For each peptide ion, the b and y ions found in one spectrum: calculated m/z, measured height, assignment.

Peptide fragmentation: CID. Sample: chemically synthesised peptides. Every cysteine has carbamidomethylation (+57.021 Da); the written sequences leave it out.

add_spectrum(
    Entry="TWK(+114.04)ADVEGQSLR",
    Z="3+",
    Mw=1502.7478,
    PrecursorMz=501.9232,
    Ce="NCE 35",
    peaks=[(944.447,4.0,"b7"),(815.405,7.0,"b6"),(788.426,4.0,"y7"),(716.336,10.0,"b5"),(701.857,4.0,"y11 2+"),(689.358,19.0,"y6"),(608.818,100.0,"y10 2+"),(601.309,4.0,"b4"),(565.267,6.0,"b9 2+"),(560.315,51.0,"y5"),(530.272,7.0,"b3"),(487.749,9.0,"y9 2+"),(472.727,21.0,"b7 2+"),(452.230,1.0,"y8 2+"),(408.206,14.0,"b6 2+"),(394.717,15.0,"y7 2+"),(375.235,16.0,"y3"),(358.672,2.0,"b5 2+"),(345.182,5.0,"y6 2+"),(301.158,1.0,"b4 2+"),(288.203,26.0,"y2"),(280.661,4.0,"y5 2+"),(188.121,1.0,"y3 2+"),(175.119,3.0,"y1")]
)

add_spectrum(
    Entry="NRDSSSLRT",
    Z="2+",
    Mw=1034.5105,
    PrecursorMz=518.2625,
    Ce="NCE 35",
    peaks=[(916.460,5.6,"b8"),(765.374,22.2,"y7"),(760.358,13.0,"b7"),(650.347,31.5,"y6"),(647.274,9.3,"b6"),(563.315,5.6,"y5"),(560.242,3.7,"b5"),(476.283,5.6,"y4"),(473.210,5.6,"b4"),(461.241,5.6,"y8 2+"),(458.733,100.0,"b8 2+"),(389.251,3.7,"y3"),(386.178,24.1,"b3"),(271.151,9.3,"b2"),(237.109,1.9,"b4 2+")]
)

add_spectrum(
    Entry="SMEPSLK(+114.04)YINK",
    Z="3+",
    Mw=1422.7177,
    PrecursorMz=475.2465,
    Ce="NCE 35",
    peaks=[(887.429,1.0,"b7"),(779.441,4.0,"y5"),(668.850,17.0,"y10 2+"),(645.291,9.0,"b6"),(639.313,4.0,"b10 2+"),(603.330,100.0,"y9 2+"),(582.292,4.0,"b9 2+"),(538.809,87.0,"y8 2+"),(537.303,30.0,"y4"),(532.207,2.0,"b5"),(525.750,4.0,"b8 2+"),(490.282,4.0,"y7 2+"),(446.766,8.0,"y6 2+"),(444.218,17.0,"b7 2+"),(390.224,21.0,"y5 2+"),(374.240,12.0,"y3"),(348.122,15.0,"b3"),(261.156,15.0,"y2"),(219.080,30.0,"b2"),(147.113,3.0,"y1")]
)

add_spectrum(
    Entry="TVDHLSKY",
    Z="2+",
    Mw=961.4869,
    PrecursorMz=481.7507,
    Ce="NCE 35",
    peaks=[(781.420,57.7,"b7"),(762.378,34.6,"y6"),(653.325,11.5,"b6"),(647.351,7.7,"y5"),(566.293,15.4,"b5"),(510.292,7.7,"y4"),(453.209,80.8,"b4"),(431.227,15.4,"y7 2+"),(397.208,11.5,"y3"),(391.214,100.0,"b7 2+"),(381.693,50.0,"y6 2+"),(327.166,3.8,"b6 2+"),(324.179,3.8,"y5 2+"),(316.150,3.8,"b3"),(310.176,11.5,"y2"),(201.123,11.5,"b2"),(182.081,69.2,"y1")]
)

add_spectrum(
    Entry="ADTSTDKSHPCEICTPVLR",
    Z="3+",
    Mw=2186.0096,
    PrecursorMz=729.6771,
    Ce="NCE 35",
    peaks=[(1244.613,5.0,"y10"),(1147.560,3.0,"y9"),(1006.956,2.0,"b18 2+"),(1000.980,7.0,"y17 2+"),(987.529,12.0,"y8"),(950.456,15.0,"y16 2+"),(943.412,37.0,"b9"),(906.940,17.0,"y15 2+"),(858.487,10.0,"y7"),(856.416,10.0,"y14 2+"),(852.354,2.0,"b15 2+"),(806.353,2.0,"b8"),(801.830,2.0,"b14 2+"),(798.903,17.0,"y13 2+"),(745.403,17.0,"y6"),(734.855,2.0,"y12 2+"),(721.814,17.0,"b13 2+"),(719.321,4.0,"b7"),(691.339,4.0,"y11 2+"),(665.272,10.0,"b12 2+"),(622.810,100.0,"y10 2+"),(600.751,4.0,"b11 2+"),(591.226,3.0,"b6"),(585.372,7.0,"y5"),(574.284,4.0,"y9 2+"),(520.736,1.0,"b10 2+"),(484.324,7.0,"y4"),(472.209,2.0,"b9 2+"),(403.680,1.0,"b8 2+"),(387.271,4.0,"y3"),(288.119,1.0,"b3")]
)

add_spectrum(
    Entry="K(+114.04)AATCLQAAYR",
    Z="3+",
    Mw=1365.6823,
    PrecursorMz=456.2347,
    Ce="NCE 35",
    peaks=[(759.382,8.0,"b6"),(721.399,2.0,"y6"),(646.298,17.0,"b5"),(608.315,32.0,"y5"),(596.793,2.0,"b10 2+"),(562.779,5.0,"y10 2+"),(527.261,3.0,"y9 2+"),(515.261,11.0,"b9 2+"),(491.742,2.0,"y8 2+"),(486.267,2.0,"b4"),(480.257,100.0,"y4"),(444.224,72.0,"b7 2+"),(441.219,7.0,"y7 2+"),(409.219,32.0,"y3"),(385.219,5.0,"b3"),(380.195,41.0,"b6 2+"),(361.203,6.0,"y6 2+"),(338.182,11.0,"y2"),(323.652,5.0,"b5 2+"),(314.182,6.0,"b2"),(304.661,10.0,"y5 2+"),(243.637,1.0,"b4 2+"),(240.632,2.0,"y4 2+"),(175.119,2.0,"y1")]
)

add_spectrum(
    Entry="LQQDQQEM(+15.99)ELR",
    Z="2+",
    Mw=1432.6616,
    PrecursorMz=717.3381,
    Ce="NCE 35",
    peaks=[(1259.557,27.0,"b10"),(1192.526,100.0,"y9"),(1146.473,12.0,"b9"),(1064.468,64.0,"y8"),(1017.431,9.0,"b8"),(949.441,37.0,"y7"),(870.395,12.0,"b7"),(821.382,46.0,"y6"),(741.353,12.0,"b6"),(693.324,46.0,"y5"),(660.796,16.0,"y10 2+"),(613.294,15.0,"b5"),(596.767,74.0,"y9 2+"),(564.281,40.0,"y4"),(532.737,1.0,"y8 2+"),(485.235,26.0,"b4"),(417.246,23.0,"y3"),(370.208,13.0,"b3"),(288.203,18.0,"y2"),(242.150,29.0,"b2")]
)

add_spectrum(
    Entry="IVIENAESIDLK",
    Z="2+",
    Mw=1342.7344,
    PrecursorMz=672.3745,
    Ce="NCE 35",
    peaks=[(1230.658,3.0,"y11"),(1197.636,5.0,"b11"),(1131.589,100.0,"y10"),(1084.552,10.0,"b10"),(1018.505,53.0,"y9"),(969.525,9.0,"b9"),(889.463,50.0,"y8"),(856.441,5.0,"b8"),(775.420,20.0,"y7"),(769.409,8.0,"b7"),(704.383,30.0,"y6"),(640.366,18.0,"b6"),(615.832,8.0,"y11 2+"),(575.340,21.0,"y5"),(569.329,7.0,"b5"),(566.298,72.0,"y10 2+"),(509.756,2.0,"y9 2+"),(488.308,8.0,"y4"),(455.286,11.0,"b4"),(375.224,21.0,"y3"),(326.244,8.0,"b3"),(260.197,11.0,"y2"),(213.160,16.0,"b2")]
)

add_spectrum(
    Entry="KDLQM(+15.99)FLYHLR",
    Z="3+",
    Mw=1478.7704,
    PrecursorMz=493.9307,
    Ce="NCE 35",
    peaks=[(1055.523,1.2,"b8"),(995.513,1.2,"y7"),(892.460,9.8,"b7"),(848.478,3.7,"y6"),(779.376,24.4,"b6"),(701.409,15.9,"y5"),(676.345,100.0,"y10 2+"),(653.337,4.9,"b10 2+"),(632.307,14.6,"b5"),(618.832,23.2,"y9 2+"),(596.795,7.3,"b9 2+"),(588.325,90.2,"y4"),(562.289,6.1,"y8 2+"),(485.272,23.2,"b4"),(446.733,6.1,"b7 2+"),(425.262,34.2,"y3"),(424.742,4.9,"y6 2+"),(390.191,6.1,"b6 2+"),(357.213,1.2,"b3"),(351.208,4.9,"y5 2+"),(316.657,3.7,"b5 2+"),(294.666,14.6,"y4 2+"),(288.203,8.5,"y2"),(244.129,2.4,"b2"),(213.135,6.1,"y3 2+"),(175.119,6.1,"y1")]
)

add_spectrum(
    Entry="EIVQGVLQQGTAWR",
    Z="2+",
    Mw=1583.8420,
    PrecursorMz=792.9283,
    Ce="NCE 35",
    peaks=[(1410.738,22.0,"b13"),(1342.723,3.0,"y12"),(1243.654,14.0,"y11"),(1224.658,24.0,"b12"),(1153.621,23.0,"b11"),(1115.596,53.0,"y10"),(1058.574,12.0,"y9"),(1052.573,13.0,"b10"),(995.552,40.0,"b9"),(959.506,100.0,"y8"),(867.493,25.0,"b8"),(846.422,71.0,"y7"),(739.435,34.0,"b7"),(728.407,2.0,"y13 2+"),(718.363,54.0,"y6"),(671.865,73.0,"y12 2+"),(626.351,35.0,"b6"),(622.331,62.0,"y11 2+"),(590.305,68.0,"y5"),(533.283,20.0,"y4"),(527.282,6.0,"b5"),(470.261,8.0,"b4"),(432.235,34.0,"y3"),(361.198,35.0,"y2"),(342.202,3.0,"b3"),(243.134,2.0,"b2")]
)

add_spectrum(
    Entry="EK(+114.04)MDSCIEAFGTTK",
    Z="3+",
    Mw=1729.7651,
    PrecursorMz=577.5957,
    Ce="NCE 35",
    peaks=[(978.402,8.0,"b7"),(866.462,24.0,"y8"),(865.318,17.0,"b6"),(801.369,1.0,"y13 2+"),(792.837,5.0,"b13 2+"),(753.378,100.0,"y7"),(742.313,8.0,"b12 2+"),(705.287,3.0,"b5"),(691.789,7.0,"b11 2+"),(680.300,7.0,"y12 2+"),(663.279,21.0,"b10 2+"),(624.335,61.0,"y6"),(618.255,4.0,"b4"),(614.779,4.0,"y11 2+"),(589.744,21.0,"b9 2+"),(557.266,11.0,"y10 2+"),(554.226,66.0,"b8 2+"),(553.298,56.0,"y5"),(513.750,6.0,"y9 2+"),(503.228,5.0,"b3"),(489.705,27.0,"b7 2+"),(433.735,24.0,"y8 2+"),(433.163,7.0,"b6 2+"),(406.230,35.0,"y4"),(377.193,10.0,"y7 2+"),(372.188,4.0,"b2"),(353.147,4.0,"b5 2+"),(349.208,10.0,"y3"),(312.671,2.0,"y6 2+"),(277.153,3.0,"y5 2+"),(248.160,5.0,"y2")]
)